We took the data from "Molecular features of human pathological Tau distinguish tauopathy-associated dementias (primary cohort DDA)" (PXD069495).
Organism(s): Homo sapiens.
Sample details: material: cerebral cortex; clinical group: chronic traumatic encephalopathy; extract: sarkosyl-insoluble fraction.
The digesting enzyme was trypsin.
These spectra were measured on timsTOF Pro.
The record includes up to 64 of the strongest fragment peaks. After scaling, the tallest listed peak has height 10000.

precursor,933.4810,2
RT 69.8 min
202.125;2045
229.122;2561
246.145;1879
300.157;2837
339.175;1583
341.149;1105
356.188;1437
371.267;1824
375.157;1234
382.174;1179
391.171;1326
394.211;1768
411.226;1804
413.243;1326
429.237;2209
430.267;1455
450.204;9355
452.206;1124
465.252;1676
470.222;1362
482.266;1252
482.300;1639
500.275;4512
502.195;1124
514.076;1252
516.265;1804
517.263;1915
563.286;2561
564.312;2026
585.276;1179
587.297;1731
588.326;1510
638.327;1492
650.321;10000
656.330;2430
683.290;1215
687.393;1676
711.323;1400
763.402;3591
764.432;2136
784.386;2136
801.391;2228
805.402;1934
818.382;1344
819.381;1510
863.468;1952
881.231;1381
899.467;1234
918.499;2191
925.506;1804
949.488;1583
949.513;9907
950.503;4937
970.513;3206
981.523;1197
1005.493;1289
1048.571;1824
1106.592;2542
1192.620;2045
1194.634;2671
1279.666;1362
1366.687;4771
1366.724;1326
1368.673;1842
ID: SLVEASSSGVSVLSLC[+71.0371]EK
Match confidence: 99%
Modifications: propionamide on C16
Chemical formula: C78H136N20O30S
Theoretical neutral mass: 1864.9452 Da
Error: +1.2 ppm
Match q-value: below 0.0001
Neutral mass: 1864.947 Da
Order not shown by the fragments: S1-E4, S8-G9, S11-V12, C16-K18
Assigned peaks:
202.125;2045 = unassigned
229.122;2561 = unassigned
246.145;1879 = unassigned
300.157;2837 = int VEA
339.175;1583 = unassigned
341.149;1105 = unassigned
356.188;1437 = unassigned
371.267;1824 = unassigned
375.157;1234 = unassigned
382.174;1179 = unassigned
391.171;1326 = unassigned
394.211;1768 = unassigned
411.226;1804 = b4-H2O
413.243;1326 = int LVEA
429.237;2209 = b4
430.267;1455 = unassigned
450.204;9355 = y3
452.206;1124 = unassigned
465.252;1676 = unassigned
470.222;1362 = unassigned
482.266;1252 = b5-H2O
482.300;1639 = unassigned
500.275;4512 = b5
502.195;1124 = unassigned
514.076;1252 = unassigned
516.265;1804 = unassigned
517.263;1915 = unassigned
563.286;2561 = y4
564.312;2026 = unassigned
585.276;1179 = unassigned
587.297;1731 = b6
588.326;1510 = unassigned
638.327;1492 = unassigned
650.321;10000 = y5
656.330;2430 = b7-H2O
683.290;1215 = unassigned
687.393;1676 = unassigned
711.323;1400 = unassigned
763.402;3591 = y6
764.432;2136 = unassigned
784.386;2136 = unassigned
801.391;2228 = unassigned
805.402;1934 = unassigned
818.382;1344 = b9
819.381;1510 = unassigned
863.468;1952 = unassigned
881.231;1381 = unassigned
899.467;1234 = unassigned
918.499;2191 = unassigned
925.506;1804 = unassigned
949.488;1583 = unassigned
949.513;9907 = y8
950.503;4937 = unassigned
970.513;3206 = unassigned
981.523;1197 = unassigned
1005.493;1289 = unassigned
1048.571;1824 = y9
1106.592;2542 = unassigned
1192.620;2045 = y11
1194.634;2671 = unassigned
1279.666;1362 = y12
1366.687;4771 = y13
1366.724;1326 = unassigned
1368.673;1842 = unassigned